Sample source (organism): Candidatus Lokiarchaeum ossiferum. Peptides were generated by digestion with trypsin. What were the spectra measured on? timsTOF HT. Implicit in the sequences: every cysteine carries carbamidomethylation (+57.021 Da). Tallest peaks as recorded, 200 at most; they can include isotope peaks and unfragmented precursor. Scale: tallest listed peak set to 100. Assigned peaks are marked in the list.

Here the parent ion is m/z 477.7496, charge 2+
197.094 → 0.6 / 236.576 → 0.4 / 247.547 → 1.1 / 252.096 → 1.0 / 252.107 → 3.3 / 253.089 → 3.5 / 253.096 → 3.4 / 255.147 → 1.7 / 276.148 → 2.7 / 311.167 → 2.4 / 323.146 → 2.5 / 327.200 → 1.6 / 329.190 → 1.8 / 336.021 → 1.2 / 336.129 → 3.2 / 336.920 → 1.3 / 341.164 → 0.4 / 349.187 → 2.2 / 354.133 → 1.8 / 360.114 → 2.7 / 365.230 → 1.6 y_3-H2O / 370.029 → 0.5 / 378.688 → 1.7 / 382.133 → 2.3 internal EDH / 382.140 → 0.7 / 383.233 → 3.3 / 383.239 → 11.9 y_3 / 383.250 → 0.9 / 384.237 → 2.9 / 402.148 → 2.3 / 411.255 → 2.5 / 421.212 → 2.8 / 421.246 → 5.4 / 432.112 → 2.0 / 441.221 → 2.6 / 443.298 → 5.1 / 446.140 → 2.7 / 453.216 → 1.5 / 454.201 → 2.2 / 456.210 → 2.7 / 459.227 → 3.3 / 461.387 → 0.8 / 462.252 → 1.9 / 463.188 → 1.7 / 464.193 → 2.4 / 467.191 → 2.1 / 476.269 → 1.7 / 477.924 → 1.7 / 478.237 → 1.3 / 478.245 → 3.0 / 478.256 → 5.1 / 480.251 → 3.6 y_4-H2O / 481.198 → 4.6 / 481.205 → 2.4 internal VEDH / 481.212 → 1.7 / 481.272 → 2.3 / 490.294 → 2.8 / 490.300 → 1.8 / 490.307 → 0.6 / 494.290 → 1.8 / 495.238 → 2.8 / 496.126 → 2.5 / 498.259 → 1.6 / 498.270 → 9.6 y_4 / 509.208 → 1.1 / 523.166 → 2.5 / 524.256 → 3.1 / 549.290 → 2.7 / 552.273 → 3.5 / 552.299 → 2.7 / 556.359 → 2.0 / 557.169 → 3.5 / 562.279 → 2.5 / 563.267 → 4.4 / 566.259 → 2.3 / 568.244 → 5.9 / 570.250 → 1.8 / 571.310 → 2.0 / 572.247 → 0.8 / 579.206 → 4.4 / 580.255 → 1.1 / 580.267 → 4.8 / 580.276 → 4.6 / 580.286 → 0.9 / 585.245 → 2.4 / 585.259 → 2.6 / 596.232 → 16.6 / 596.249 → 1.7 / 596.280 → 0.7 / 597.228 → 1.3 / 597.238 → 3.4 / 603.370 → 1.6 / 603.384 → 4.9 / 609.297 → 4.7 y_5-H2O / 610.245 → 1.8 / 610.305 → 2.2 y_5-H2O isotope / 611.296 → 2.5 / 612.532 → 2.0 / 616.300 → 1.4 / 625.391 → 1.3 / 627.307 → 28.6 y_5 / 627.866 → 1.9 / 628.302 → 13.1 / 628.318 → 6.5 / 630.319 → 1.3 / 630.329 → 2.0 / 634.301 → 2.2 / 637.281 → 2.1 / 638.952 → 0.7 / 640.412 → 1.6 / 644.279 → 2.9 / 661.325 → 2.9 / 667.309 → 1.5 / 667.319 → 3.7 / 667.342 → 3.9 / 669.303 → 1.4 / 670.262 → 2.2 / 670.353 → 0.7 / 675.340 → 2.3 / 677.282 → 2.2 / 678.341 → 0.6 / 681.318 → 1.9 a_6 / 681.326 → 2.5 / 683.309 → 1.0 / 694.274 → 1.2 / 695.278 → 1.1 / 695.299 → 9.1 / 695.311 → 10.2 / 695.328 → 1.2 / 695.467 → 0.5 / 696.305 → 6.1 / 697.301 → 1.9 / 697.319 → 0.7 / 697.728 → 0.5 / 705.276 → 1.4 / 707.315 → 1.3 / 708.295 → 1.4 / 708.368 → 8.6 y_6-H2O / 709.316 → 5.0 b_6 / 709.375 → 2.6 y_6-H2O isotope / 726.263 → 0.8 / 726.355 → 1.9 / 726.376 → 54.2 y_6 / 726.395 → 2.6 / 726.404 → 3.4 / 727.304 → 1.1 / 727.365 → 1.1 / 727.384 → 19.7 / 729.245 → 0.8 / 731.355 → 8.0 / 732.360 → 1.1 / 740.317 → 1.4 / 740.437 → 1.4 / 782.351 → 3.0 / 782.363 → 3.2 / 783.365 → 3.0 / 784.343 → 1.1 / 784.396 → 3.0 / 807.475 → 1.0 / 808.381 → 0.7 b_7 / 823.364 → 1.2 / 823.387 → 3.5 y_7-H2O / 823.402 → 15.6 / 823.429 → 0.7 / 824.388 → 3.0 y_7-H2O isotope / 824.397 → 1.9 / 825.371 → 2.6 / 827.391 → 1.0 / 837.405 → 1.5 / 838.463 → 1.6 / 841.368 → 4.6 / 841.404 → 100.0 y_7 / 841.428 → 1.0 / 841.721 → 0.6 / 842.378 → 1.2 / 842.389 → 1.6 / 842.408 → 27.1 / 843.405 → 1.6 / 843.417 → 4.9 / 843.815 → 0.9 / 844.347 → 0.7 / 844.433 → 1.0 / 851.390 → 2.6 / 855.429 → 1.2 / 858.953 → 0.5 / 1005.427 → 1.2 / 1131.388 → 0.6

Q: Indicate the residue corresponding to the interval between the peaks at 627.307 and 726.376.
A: A difference of 99.069 is observed; it matches valine (V), residue mass 99.068.

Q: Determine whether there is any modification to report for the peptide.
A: The answer is no.

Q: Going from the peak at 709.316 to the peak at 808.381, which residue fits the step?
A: The difference is 99.065, which corresponds to valine (V), residue mass 99.068.

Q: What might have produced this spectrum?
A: IDVEDHVK [99%]

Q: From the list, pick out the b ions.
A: b6 and b7.